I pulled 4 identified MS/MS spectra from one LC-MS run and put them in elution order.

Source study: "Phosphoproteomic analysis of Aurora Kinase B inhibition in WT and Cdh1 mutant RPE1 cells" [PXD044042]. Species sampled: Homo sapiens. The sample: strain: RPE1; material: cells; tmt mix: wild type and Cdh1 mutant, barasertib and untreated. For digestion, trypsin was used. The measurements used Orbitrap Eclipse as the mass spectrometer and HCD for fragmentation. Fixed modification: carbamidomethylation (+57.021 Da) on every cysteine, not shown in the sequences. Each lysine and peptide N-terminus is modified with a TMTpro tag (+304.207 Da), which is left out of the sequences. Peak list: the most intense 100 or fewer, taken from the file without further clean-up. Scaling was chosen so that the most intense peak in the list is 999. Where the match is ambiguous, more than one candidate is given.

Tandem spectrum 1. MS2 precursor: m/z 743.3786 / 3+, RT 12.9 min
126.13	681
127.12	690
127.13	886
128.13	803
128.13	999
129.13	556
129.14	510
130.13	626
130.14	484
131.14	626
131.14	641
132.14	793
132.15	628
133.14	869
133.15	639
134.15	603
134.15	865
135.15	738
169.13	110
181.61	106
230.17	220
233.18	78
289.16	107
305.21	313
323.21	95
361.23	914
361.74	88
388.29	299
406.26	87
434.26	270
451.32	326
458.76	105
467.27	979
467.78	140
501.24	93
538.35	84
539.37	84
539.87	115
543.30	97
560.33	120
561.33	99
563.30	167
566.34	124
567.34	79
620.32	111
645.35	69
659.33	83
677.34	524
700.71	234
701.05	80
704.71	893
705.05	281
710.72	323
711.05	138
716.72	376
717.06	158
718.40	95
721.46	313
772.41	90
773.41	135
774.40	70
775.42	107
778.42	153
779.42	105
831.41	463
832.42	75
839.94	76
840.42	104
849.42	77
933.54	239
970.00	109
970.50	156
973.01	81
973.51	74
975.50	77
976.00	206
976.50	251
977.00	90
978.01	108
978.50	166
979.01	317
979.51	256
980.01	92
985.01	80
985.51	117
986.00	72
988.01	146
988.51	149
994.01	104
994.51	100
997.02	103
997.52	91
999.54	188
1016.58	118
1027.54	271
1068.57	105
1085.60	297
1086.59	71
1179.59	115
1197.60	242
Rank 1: EEGGPGPVST[+79.9663]PDNRK
Confidence in the match: 99%
Mods: phosphorylation on T10
Species: Homo sapiens
Precursor neutral mass: 2227.114 Da
Order not fixed by the main ion series: P5-G6, P7-V8, S9-T10, P11-D12, N13-R14
Ion assignments: 128.13 is reporter | 467.27 is y5 2+ | 361.23 is y3 2+ | 127.13 is reporter | 133.14 is reporter | 134.15 is reporter | 128.13 is reporter | 132.14 is reporter | 135.15 is reporter | 127.12 is reporter | 126.13 is reporter | 131.14 is reporter | 133.15 is reporter | 132.15 is reporter | 130.13 is reporter | 131.14 is reporter | 134.15 is reporter | 129.13 is reporter | 677.34 is b4 | 129.14 is reporter | 130.14 is reporter | 831.41 is b6 | 451.32 is y1 | 710.72 is prec-H3PO4 3+ | 305.21 is tag ion | 721.46 is y3 | 1027.54 is b8 | 434.26 is b1 | 1197.60 is b10-H3PO4 | 933.54 is y5 | 999.54 is a8 | 563.30 is b2 | 467.78 is y5 2+ isotope | 711.05 is prec-H3PO4 3+ isotope | 1016.58 is y6-H3PO4 | 620.32 is b3 | 458.76 is y5-NH3 2+ | 840.42 is b14-H3PO4 2+ | 361.74 is y3 2+ isotope | 406.26 is a1 | 659.33 is b4-H2O | 832.42 is b6 isotope

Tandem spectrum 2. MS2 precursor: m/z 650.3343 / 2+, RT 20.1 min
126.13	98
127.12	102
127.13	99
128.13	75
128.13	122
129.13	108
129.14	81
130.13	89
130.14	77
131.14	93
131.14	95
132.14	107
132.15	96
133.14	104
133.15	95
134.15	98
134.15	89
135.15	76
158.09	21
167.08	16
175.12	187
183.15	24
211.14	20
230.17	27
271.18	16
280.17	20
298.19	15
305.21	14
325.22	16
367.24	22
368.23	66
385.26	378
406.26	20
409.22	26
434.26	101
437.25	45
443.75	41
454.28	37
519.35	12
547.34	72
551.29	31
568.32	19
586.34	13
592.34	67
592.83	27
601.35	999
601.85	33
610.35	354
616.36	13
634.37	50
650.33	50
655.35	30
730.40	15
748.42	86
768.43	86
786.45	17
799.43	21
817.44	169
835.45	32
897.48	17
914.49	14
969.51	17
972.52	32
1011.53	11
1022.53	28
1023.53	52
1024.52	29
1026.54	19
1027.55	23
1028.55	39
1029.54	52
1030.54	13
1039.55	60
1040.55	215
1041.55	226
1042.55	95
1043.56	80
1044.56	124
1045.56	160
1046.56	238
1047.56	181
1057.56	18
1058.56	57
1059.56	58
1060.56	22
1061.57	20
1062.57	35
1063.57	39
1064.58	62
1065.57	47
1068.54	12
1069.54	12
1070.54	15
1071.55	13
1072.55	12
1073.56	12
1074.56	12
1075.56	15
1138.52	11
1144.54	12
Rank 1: ELSNS[+79.9663]PLR
Confidence in the match: 99%
Mods: phosphorylation on S5
Species: Homo sapiens
Precursor neutral mass: 1298.654 Da
Order not fixed by the main ion series: P6-L7
Ion assignments: 601.35 is prec-H3PO4 2+ | 385.26 is y3 | 175.12 is y1 | 817.44 is b5-H3PO4 | 128.13 is reporter | 129.13 is reporter | 132.14 is reporter | 133.14 is reporter | 127.12 is reporter | 434.26 is b1 | 127.13 is reporter | 126.13 is reporter | 134.15 is reporter | 132.15 is reporter | 133.15 is reporter | 131.14 is reporter | 131.14 is reporter | 130.13 is reporter | 134.15 is reporter | 748.42 is b4 | 768.43 is y7-H3PO4 | 129.14 is reporter | 130.14 is reporter | 135.15 is reporter | 128.13 is reporter | 547.34 is b2 | 368.23 is y3-NH3 | 650.33 is prec 2+ | 634.37 is b3 | 454.28 is y4-H3PO4 | 601.85 is prec-H3PO4 2+ isotope | 655.35 is y6-H3PO4 | 183.15 is int(PL-CO) | 367.24 is y3-H2O | 158.09 is y1-NH3 | 211.14 is int(PL) | 406.26 is a1 | 568.32 is y5-H3PO4 | 271.18 is y2-NH3 | 730.40 is b4-H2O | 305.21 is tag ion | 914.49 is b6-H3PO4 | 616.36 is b3-H2O | 519.35 is a2

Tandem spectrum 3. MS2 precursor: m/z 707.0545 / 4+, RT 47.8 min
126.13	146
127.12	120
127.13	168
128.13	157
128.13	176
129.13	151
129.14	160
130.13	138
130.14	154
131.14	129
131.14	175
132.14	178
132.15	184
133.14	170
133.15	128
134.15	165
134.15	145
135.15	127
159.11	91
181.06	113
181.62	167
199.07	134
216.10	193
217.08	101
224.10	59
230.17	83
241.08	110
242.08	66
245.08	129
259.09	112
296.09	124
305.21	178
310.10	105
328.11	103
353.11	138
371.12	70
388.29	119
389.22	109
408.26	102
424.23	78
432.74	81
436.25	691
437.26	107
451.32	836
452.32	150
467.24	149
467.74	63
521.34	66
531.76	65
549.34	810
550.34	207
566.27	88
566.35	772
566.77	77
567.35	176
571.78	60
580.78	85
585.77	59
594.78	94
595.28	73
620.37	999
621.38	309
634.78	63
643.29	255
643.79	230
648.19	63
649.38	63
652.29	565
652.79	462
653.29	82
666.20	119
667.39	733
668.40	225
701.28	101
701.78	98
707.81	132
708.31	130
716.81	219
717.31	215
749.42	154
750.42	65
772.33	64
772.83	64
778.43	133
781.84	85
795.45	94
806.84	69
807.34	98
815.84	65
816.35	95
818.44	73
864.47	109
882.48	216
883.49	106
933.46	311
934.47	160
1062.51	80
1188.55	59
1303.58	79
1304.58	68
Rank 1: MLAES[+79.9663]DES[+79.9663]GDEESVSQTDK
Confidence in the match: 85%
Other candidates: MLAES[+79.9663]DESGDEES[+79.9663]VSQTDK 10%
The peaks do not settle the modification site.
Mods: phosphorylation on S5 and phosphorylation on S8
Species: Homo sapiens
Precursor neutral mass: 2824.189 Da
Order not fixed by the main ion series: S5-V14
Ion assignments (first sequence): 620.37 is b3 | 451.32 is y1 | 549.34 is b2 | 566.35 is y2 | 667.39 is y3 | 436.25 is b1 | 933.46 is b6-H3PO4 | 621.38 is b3 isotope | 668.40 is y3 isotope | 882.48 is y5 | 550.34 is b2 isotope | 216.10 is int(SQ) | 132.15 is reporter | 132.14 is reporter | 305.21 is tag ion | 128.13 is reporter | 567.35 is y2 isotope | 131.14 is reporter | 133.14 is reporter | 127.13 is reporter | 134.15 is reporter | 934.47 is b6-H3PO4 isotope | 129.14 is reporter | 128.13 is reporter | 130.14 is reporter | 749.42 is b4 | 129.13 is reporter | 452.32 is y1 isotope | 126.13 is reporter | 134.15 is reporter | 130.13 is reporter | 199.07 is int(ES-H2O) | 778.43 is y4-NH3 | 131.14 is reporter | 245.08 is int(DE) | 133.15 is reporter | 135.15 is reporter | 127.12 is reporter | 259.09 is int(EE) | 241.08 is int(EE-H2O) | 389.22 is y4-H2O 2+ | 864.47 is y5-H2O | 437.26 is b1 isotope | 883.49 is y5 isotope | 408.26 is a1 | 217.08 is int(ES) | 795.45 is y4 | 432.74 is y5-H2O 2+ | 1062.51 is b7-H3PO4 | 818.44 is b5-H3PO4 | 521.34 is a2 | 750.42 is b4 isotope | 649.38 is y3-H2O

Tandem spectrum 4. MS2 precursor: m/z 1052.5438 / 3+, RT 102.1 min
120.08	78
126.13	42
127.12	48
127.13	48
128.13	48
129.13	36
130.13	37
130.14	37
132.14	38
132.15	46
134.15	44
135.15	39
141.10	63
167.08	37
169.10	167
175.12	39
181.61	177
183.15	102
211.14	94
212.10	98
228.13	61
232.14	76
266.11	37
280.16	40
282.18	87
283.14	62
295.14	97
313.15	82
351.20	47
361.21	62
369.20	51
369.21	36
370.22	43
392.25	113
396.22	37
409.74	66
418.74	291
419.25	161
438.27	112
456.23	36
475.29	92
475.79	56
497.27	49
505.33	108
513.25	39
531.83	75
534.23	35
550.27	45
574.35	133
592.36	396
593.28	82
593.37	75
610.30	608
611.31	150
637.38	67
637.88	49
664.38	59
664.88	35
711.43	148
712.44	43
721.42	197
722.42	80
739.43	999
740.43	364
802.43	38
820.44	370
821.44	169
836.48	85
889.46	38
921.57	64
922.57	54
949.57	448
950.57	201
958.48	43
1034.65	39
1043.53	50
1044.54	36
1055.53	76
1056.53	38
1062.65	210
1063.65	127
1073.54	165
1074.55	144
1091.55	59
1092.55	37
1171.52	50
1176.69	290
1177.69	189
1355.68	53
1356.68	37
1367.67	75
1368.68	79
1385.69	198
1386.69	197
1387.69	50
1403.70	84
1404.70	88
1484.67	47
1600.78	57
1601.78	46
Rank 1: SLSFPILNPALSQPSQPSS[+79.9663]PLPGSHGR
Confidence in the match: 98%
Mods: phosphorylation on S19
Species: Homo sapiens
Precursor neutral mass: 3154.610 Da
Order not fixed by the main ion series: P9-Q16, P17-S19, P20-L21
Ion assignments: 739.43 is b4 | 610.30 is y6 | 949.57 is b6 | 592.36 is b3 | 820.44 is y8 | 740.43 is b4 isotope | 1176.69 is b8 | 1062.65 is b7 | 950.57 is b6 isotope | 1385.69 is y14-H3PO4 | 1386.69 is y14-H3PO4 isotope | 721.42 is b4-H2O | 1177.69 is b8 isotope | 821.44 is y8 isotope | 169.10 is int(PA) | 1073.54 is y11-H3PO4 | 611.31 is y6 isotope | 711.43 is a4 | 1074.55 is y11-H3PO4 isotope | 574.35 is b3-H2O | 1063.65 is b7 isotope | 392.25 is b1 | 438.27 is int(PILN) | 505.33 is b2 | 183.15 is int(PI-CO) | 212.10 is int(NP) | 295.14 is int(SQP-H2O) | 211.14 is int(PI) | 282.18 is int(PAL) | 836.48 is b5 | 593.28 is y6-NH3 | 313.15 is int(SQP) | 722.42 is b4-H2O isotope | 120.08 is imm(F) | 232.14 is y2 | 593.37 is b3 isotope | 921.57 is a6 | 141.10 is int(PA-CO) | 283.14 is int(NPA) | 228.13 is int(LN) | 1600.78 is y16-H3PO4 | 922.57 is a6 isotope | 369.20 is y3 | 1171.52 is y11 | 1387.69 is y14-H3PO4 2nd isotope | 497.27 is int(PALSQ) | 127.13 is reporter | 127.12 is reporter | 128.13 is reporter | 1601.78 is y16-H3PO4 isotope | 132.15 is reporter | 134.15 is reporter | 712.44 is a4 isotope | 126.13 is reporter | 175.12 is y1 | 135.15 is reporter | 1034.65 is a7 | 513.25 is y5 | 132.14 is reporter | 802.43 is y8-H2O | 889.46 is y9-H3PO4 | 396.22 is int(LNPA) | 130.13 is reporter | 130.14 is reporter | 129.13 is reporter | 369.21 is int(PALS) | 456.23 is y4